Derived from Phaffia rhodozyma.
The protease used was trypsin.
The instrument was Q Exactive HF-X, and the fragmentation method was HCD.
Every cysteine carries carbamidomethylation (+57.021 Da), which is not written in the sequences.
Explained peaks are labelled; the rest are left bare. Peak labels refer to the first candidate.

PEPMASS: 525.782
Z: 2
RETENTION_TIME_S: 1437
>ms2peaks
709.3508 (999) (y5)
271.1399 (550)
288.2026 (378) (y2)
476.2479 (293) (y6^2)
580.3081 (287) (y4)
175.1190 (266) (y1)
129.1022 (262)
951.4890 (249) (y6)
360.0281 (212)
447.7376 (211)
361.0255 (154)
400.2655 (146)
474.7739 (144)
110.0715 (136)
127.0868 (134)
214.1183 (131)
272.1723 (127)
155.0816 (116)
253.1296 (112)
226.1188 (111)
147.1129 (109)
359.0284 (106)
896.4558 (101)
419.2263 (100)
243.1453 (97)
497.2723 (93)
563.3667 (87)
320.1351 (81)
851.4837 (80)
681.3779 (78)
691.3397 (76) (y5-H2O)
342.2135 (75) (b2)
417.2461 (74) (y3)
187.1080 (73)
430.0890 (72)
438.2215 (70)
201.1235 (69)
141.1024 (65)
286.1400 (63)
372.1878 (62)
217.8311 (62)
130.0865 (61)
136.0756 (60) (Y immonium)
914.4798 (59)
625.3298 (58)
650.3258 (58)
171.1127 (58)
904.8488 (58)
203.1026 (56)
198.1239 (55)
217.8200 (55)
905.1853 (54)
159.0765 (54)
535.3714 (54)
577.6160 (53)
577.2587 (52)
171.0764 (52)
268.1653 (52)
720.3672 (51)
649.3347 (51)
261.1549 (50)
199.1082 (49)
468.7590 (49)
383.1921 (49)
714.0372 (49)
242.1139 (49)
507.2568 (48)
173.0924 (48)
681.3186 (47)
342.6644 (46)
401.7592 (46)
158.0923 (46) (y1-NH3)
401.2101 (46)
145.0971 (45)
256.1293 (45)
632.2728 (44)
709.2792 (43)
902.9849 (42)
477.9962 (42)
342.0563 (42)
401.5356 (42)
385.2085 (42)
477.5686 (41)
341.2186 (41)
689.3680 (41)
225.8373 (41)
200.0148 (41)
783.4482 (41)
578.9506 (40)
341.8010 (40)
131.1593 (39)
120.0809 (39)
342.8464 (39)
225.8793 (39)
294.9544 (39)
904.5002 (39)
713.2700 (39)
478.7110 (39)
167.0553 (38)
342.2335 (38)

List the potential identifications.
1. VK(+114.04)EYELR [99%]